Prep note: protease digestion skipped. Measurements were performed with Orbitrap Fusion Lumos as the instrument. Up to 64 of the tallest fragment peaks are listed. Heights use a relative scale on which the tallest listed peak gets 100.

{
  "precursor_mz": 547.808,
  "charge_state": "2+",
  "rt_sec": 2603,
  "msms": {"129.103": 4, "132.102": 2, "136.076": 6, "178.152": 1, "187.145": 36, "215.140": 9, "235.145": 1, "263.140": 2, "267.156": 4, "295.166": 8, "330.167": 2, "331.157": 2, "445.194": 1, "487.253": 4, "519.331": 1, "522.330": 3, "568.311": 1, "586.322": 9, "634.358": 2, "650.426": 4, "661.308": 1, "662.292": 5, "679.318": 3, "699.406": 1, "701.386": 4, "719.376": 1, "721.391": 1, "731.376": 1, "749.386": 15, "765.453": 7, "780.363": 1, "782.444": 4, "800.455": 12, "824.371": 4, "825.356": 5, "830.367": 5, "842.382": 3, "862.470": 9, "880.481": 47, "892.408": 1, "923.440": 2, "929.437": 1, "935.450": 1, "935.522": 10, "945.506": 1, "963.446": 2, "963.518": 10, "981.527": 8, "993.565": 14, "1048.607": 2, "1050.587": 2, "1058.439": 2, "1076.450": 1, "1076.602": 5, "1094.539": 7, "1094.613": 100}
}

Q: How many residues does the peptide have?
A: It contains 9 residues.

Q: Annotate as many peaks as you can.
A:
132.102,y(1) +L
295.166,y(2) +Y
522.330,y(4) +KV
650.426,y(5) +K
765.453,y(6) +D
880.481,y(7) +D
993.565,y(8) +L
215.140,b(2) +TL
330.167,b(3) +D
445.194,b(4) +D
701.386,b(6) +KK
800.455,b(7) +V
963.518,b(8) +Y
862.470,y(7)-H2O
782.444,b(7)-H2O
945.506,b(8)-H2O
187.145,a(2)
935.522,a(8)
1094.613,precursor
235.145,int VY-CO
263.140,int VY
487.253,int DDKK
519.331,int KKVY
136.076,Y immonium

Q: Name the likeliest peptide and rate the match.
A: TLDDKKVYL, probability 0.99

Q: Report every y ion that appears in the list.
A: y1, y2, y4, y5, y6, y7 and y8.